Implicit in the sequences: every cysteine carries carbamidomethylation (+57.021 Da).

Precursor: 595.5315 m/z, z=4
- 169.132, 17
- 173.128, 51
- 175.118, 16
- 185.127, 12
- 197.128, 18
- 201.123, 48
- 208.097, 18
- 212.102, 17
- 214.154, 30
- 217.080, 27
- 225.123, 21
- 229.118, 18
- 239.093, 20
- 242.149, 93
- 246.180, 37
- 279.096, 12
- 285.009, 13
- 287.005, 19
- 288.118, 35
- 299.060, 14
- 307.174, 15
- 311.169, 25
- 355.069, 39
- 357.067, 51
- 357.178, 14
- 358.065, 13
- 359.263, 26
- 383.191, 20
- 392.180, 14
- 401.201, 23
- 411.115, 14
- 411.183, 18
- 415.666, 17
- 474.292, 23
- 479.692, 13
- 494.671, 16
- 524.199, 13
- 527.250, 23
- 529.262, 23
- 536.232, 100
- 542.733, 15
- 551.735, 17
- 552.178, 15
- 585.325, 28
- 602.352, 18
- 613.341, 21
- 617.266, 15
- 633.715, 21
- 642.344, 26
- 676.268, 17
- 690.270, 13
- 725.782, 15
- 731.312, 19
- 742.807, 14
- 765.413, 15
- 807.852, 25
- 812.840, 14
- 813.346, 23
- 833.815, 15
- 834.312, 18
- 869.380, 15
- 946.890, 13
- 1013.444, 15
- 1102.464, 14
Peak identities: a2 at 214.154, b2-NH3 at 225.123, b2 at 242.149, y2 at 246.180, SEA internal at 288.118, QDL internal at 357.178, y3 at 359.263, LYD internal at 392.180, ISEA internal at 401.201, y4 at 474.292, y9-H2O++ at 542.733, y9++ at 551.735, y5-NH3 at 585.325, y5 at 602.352, y10++ at 617.266, b6 at 642.344, y12++ at 731.312, y6 at 765.413, y13++ at 812.840, y13++ isotope at 813.346, y14++ at 869.380, y9 at 1102.464
Proposed sequence: IQISEALYDIMPSDYQDLVK and a calcium ion in place of two protons (+37.947 Da), position not fixed by the fragments [90%]
Measured neutral mass: 2378.097 Da

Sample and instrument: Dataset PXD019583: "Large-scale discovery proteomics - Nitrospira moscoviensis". The sample material stems from Nitrospira moscoviensis. Sample details: run type: fraction series; strain: M-1; genome: NZ_CP011801.1; material: cells; medium: NOB mineral salts medium with nitrite; setting: membrane bioreactor, steady state; extract: soluble protein fraction, high pH reversed-phase fractionated; fraction: high pH fraction 6. Cleavage enzyme: trypsin. Tandem mass spectra were obtained on Q Exactive.